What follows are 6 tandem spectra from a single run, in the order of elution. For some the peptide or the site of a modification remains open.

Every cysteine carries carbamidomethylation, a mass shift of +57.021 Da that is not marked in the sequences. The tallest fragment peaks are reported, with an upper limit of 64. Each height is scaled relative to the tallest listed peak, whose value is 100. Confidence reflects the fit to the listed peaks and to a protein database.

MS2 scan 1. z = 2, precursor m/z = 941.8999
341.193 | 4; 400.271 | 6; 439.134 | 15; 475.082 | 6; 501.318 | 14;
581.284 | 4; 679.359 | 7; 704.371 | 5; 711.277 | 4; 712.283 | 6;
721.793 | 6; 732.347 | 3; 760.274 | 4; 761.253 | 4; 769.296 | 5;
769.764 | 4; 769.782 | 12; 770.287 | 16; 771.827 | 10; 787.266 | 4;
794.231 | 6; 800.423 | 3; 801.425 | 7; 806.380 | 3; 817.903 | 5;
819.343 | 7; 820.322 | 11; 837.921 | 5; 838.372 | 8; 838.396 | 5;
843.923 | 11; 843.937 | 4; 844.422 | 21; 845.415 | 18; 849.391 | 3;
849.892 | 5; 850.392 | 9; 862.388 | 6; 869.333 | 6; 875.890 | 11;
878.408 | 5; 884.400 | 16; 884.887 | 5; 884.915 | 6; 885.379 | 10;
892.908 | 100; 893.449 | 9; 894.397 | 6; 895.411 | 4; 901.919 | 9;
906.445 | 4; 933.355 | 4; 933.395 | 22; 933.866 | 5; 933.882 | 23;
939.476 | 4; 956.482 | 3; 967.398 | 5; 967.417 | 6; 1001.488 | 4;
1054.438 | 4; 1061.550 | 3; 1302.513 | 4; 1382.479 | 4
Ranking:
1. DRS(+79.97)PHRSS(+79.97)PSDTRPK	favoured, 70%
2. DRS(+79.97)PHRS(+79.97)SPSDTRPK	outside chance, 15%
The site of the modification is ambiguous.
Protein: PHD finger protein 6 (PHF6, Q8IWS0) | Taxon: Homo sapiens
Fragment annotation for the leading candidate: 400.271 y3; 501.318 y4; 800.423 y7; 967.417 y8; 1054.438 y9; 884.400 y14 2+; 439.134 b3; 1382.479 b11; 820.322 b13 2+; 956.482 y9-H3PO4; 875.890 y14-NH3 2+; 892.908 p-H3PO4 2+; 933.395 p-NH3 2+

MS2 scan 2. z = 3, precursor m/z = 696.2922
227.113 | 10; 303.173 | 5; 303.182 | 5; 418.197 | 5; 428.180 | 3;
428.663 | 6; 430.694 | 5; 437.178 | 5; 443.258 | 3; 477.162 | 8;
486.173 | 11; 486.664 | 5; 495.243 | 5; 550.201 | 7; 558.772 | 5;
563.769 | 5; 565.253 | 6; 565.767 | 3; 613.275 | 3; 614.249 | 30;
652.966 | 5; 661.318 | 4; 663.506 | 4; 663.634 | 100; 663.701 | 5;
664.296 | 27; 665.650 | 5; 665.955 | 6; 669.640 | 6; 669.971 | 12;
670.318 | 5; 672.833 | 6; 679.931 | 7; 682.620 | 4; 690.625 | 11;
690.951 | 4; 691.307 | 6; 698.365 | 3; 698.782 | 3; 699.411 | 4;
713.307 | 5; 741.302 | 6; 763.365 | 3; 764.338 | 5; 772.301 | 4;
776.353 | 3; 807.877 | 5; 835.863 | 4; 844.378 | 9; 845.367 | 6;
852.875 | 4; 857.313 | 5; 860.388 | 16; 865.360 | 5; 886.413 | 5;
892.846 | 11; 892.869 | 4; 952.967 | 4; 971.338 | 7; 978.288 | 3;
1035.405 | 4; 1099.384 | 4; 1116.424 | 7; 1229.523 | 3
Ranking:
1. SRS(+79.97)CREDQKPVMDDQR	favoured, 75%
2. S(+79.97)RSCREDQKPVMDDQR	outside chance, 15%
The site of the modification is ambiguous.
Protein: HLA class II histocompatibility antigen gamma chain (CD74, P04233) | Taxon: Homo sapiens
Fragment annotation for the leading candidate: 303.173 y2; 418.197 y3; 860.388 y7; 430.694 y7 2+; 558.772 y9 2+; 428.663 b6 2+; 971.338 b7; 486.173 b7 2+; 1099.384 b8; 550.201 b8 2+; 614.249 b9 2+; 892.869 b14 2+; 227.113 b2-NH3; 437.178 b7-H3PO4 2+; 477.162 b7-H2O 2+; 565.253 b9-H3PO4 2+; 663.634 p-H3PO4 3+; 690.625 p-NH3 3+

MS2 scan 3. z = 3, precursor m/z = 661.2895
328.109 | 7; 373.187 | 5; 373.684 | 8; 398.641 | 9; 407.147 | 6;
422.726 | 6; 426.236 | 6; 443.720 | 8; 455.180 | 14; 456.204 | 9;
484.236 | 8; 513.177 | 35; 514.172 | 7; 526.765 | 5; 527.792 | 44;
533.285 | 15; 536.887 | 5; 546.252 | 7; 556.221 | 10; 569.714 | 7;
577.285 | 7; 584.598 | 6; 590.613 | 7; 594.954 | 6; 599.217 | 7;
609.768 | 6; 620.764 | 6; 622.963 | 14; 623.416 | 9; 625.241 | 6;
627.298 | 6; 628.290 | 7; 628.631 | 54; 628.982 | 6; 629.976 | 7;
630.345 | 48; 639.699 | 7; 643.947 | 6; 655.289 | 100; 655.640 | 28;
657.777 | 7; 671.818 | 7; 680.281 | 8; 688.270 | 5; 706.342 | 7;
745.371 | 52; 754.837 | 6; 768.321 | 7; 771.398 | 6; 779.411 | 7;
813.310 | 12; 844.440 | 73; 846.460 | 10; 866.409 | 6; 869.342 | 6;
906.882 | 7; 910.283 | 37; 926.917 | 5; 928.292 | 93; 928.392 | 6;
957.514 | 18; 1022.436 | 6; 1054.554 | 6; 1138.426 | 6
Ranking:
1. ESEKS(+79.97)DGDPIVDPEKEK	favoured, 75%
2. ES(+79.97)EKSDGDPIVDPEKEK	outside chance, 20%
The site of the modification is ambiguous.
Protein: SWI/SNF complex subunit SMARCC2 (SMARCC2, Q8TAQ2) | Taxon: Homo sapiens
Fragment annotation for the leading candidate: 533.285 y4; 630.345 y5; 745.371 y6; 373.187 y6 2+; 844.440 y7; 422.726 y7 2+; 957.514 y8; 527.792 y9 2+; 754.837 y13 2+; 546.252 y14 3+; 926.917 y16 2+; 928.292 b8; 513.177 b9 2+; 1138.426 b10; 569.714 b10 2+; 328.109 b3-H2O; 456.204 b4-H2O; 910.283 b8-H2O; 628.631 p-H3PO4 3+; 655.289 p-H2O 3+; 484.236 int PEKE

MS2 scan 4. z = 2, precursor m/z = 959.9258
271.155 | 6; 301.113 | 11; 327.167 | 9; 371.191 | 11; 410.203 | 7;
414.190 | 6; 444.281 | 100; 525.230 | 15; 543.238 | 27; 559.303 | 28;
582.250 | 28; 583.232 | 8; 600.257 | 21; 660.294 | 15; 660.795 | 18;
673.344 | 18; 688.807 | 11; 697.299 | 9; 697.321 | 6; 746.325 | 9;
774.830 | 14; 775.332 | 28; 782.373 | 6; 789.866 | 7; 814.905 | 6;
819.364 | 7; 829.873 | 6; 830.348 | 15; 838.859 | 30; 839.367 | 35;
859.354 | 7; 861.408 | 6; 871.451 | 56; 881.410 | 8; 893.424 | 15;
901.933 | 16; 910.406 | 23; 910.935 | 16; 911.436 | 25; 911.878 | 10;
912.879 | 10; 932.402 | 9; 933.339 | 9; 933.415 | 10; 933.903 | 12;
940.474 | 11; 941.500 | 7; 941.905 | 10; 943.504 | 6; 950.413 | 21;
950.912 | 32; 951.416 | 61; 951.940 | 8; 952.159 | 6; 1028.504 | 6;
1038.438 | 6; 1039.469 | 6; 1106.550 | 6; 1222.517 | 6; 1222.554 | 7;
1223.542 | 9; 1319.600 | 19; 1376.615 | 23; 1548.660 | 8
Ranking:
1. ELQGDGPPSS(+79.97)PTNDPTVK	probable, 90%
2. ELQGDGPPSSPT(+79.97)NDPTVK	outside chance, 10%
The site of the modification is ambiguous.
PTMs: phosphorylation on S10 | Backbone bonds with an ion: 11 of 17 | Protein: Chromodomain-helicase-DNA-binding protein 3 (CHD3, Q12873) | Taxon: Homo sapiens
Fragment annotation for the leading candidate: 444.281 y4; 559.303 y5; 673.344 y6; 871.451 y8; 1038.438 y9; 1222.517 y11; 1319.600 y12; 660.294 y12 2+; 1376.615 y13; 688.807 y13 2+; 746.325 y14 2+; 1548.660 y15; 774.830 y15 2+; 838.859 y16 2+; 371.191 b3; 543.238 b5; 600.257 b6; 697.321 b7; 881.410 b9; 940.474 y9-H3PO4; 789.866 y16-H3PO4 2+; 830.348 y16-NH3 2+; 410.203 b4-H2O; 525.230 b5-H2O; 582.250 b6-H2O; 583.232 b6-NH3; 950.413 b10-H3PO4; 910.935 p-H3PO4 2+; 950.912 p-H2O 2+; 951.416 p-NH3 2+; 301.113 int QGD; 660.795 y12 2+ M+1; 839.367 y16 2+ M+1; 911.436 p-H3PO4 2+ M+1

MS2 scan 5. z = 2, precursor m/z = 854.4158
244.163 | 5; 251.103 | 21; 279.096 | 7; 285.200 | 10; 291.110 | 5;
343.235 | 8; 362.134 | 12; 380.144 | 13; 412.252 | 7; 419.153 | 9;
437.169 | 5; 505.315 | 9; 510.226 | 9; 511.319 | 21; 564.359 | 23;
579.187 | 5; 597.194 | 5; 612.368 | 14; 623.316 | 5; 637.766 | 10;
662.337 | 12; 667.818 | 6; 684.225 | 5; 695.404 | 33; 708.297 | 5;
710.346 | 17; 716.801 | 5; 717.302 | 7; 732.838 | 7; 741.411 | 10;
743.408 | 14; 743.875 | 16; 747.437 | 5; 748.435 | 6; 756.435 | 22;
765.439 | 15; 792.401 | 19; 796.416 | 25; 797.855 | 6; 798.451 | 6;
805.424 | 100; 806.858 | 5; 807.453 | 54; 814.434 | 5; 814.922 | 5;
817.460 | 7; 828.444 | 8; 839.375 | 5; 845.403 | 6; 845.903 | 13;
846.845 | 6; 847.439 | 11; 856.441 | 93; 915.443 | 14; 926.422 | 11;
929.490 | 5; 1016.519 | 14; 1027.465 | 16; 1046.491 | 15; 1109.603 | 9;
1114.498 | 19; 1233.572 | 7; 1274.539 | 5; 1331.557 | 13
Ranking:
1. KRPS(+79.97)LPSS(+79.97)PSPGLPK	favoured, 80%
2. KRPS(+79.97)LPS(+79.97)SPSPGLPK	outside chance, 5%
The site of the modification is ambiguous.
Protein: Transforming growth factor beta-1-induced transcript 1 protein (TGFB1I1, O43294) | Taxon: Homo sapiens
Fragment annotation for the leading candidate: 244.163 y2; 511.319 y5; 695.404 y7; 1046.491 y10; 285.200 b2; 662.337 b5; 732.838 b13 2+; 564.359 b5-H3PO4; 748.435 b7-H3PO4; 915.443 b8-H3PO4; 805.424 p-H3PO4 2+; 845.403 p-H2O 2+; 845.903 p-NH3 2+

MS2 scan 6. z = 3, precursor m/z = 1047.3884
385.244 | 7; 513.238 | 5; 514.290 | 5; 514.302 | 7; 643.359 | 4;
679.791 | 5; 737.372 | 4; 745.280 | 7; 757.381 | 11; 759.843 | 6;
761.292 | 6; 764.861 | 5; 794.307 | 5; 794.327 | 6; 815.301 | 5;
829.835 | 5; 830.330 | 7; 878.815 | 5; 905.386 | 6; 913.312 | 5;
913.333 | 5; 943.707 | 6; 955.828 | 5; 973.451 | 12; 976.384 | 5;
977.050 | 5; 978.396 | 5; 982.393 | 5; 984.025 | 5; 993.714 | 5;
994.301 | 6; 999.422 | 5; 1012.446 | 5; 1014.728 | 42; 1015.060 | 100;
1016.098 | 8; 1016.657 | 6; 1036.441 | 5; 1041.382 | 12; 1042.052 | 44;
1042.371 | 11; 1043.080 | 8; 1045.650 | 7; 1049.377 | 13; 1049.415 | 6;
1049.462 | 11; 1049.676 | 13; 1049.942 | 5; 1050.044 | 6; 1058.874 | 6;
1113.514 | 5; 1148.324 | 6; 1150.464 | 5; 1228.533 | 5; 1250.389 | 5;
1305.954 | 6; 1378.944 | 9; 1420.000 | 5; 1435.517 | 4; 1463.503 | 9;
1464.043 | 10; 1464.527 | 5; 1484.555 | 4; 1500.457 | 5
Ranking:
1. SQSDLDDQHDYDS(+79.97)VAS(+79.97)DEDTDQEPLR	outside chance, 35%
2. S(+79.97)QSDLDDQHDYDSVAS(+79.97)DEDTDQEPLR	outside chance, 30%
3. SQS(+79.97)DLDDQHDYDSVAS(+79.97)DEDTDQEPLR	outside chance, 10%
The site of the modification is ambiguous.
Fragment annotation for the leading candidate: 514.302 y4; 757.381 y6; 973.451 y8; 761.292 b7; 878.815 b15 2+; 794.307 b14-H3PO4 2+; 829.835 b15-H3PO4 2+; 913.333 b16-H3PO4 2+; 1014.728 p-H3PO4 3+; 1041.382 p-H2O 3+; 830.330 b15-H3PO4 2+ M+1; 1015.060 p-H3PO4 3+ M+1

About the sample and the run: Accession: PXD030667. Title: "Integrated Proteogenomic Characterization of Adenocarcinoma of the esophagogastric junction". The sample derives from Homo sapiens. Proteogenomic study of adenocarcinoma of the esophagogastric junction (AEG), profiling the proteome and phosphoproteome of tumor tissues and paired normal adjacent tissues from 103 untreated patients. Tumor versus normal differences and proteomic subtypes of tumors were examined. Protease: trypsin. Tandem mass spectra were obtained on autoflex.